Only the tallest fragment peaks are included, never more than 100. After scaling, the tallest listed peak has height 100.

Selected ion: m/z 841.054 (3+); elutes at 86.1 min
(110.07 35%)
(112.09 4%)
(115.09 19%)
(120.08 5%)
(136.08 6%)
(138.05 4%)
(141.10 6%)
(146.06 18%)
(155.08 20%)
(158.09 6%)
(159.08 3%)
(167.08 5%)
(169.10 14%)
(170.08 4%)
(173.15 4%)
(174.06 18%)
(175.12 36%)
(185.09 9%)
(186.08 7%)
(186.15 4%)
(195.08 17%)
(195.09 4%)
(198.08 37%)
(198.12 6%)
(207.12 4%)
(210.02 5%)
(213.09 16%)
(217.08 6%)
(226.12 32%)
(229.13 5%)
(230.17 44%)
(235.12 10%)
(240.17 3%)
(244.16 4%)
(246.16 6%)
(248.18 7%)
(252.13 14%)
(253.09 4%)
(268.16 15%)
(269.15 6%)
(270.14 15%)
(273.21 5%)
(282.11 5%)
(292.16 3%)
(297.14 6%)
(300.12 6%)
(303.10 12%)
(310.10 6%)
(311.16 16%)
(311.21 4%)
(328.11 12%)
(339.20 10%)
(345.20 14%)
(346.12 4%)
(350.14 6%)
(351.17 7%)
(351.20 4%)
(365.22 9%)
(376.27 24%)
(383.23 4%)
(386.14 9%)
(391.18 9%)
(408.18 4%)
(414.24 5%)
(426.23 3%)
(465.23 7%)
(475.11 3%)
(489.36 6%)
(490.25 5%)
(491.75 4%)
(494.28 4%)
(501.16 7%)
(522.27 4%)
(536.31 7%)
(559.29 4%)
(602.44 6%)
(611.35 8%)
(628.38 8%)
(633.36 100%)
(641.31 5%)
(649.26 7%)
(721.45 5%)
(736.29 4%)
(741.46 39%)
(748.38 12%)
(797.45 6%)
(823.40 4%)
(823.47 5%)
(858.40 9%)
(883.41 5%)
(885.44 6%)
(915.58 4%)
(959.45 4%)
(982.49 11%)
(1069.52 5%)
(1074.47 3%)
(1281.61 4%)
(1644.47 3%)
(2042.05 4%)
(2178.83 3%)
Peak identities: 376.27 (y(1)), 536.31 (y(2)), 633.36 (y(3)), 748.38 (y(4)), 885.44 (y(5)), 982.49 (y(6)), 491.75 (y(6)++), 1069.52 (y(7)), 1281.61 (y(9)), 641.31 (y(9)++), 174.06 (b(1)), 303.10 (b(2)), 386.14 (b(3)-H2O), 501.16 (b(4)-H2O), 146.06 (a(1)), 268.16 (internal PGL), 282.11 (internal SPD-H2O), 300.12 (internal SPD), 328.11 (internal ETD-H2O), 339.20 (internal PGLA), 346.12 (internal ETD), 350.14 (internal PHD), 426.23 (internal PGLAS), 649.26 (internal PDSPHD), 110.07 (Imm-H), 230.17 (cleaved tag)
Peptide matches: {"[+42.0106]-METDAPQPGLASPDSPHDPC[+57.0215]K[+229.1629]": "confident"}
Mods: acetylation on the N-terminus, carbamidomethylation on C20 and a TMT 6/10/11-plex tag on K21
Bond coverage: 10 of 20
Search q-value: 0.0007
Source protein: RNA-binding protein Musashi homolog 1 (MSI1, O43347)
Protein positions: 1-21
Taxon: Homo sapiens
Neutral mass: 2520.140 Da

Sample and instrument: Derived from Homo sapiens. The sample: strain: KKU-055; material: biliary tract cancer cells; extract: whole proteome. The enzyme used for digestion was trypsin. Measured on Q Exactive.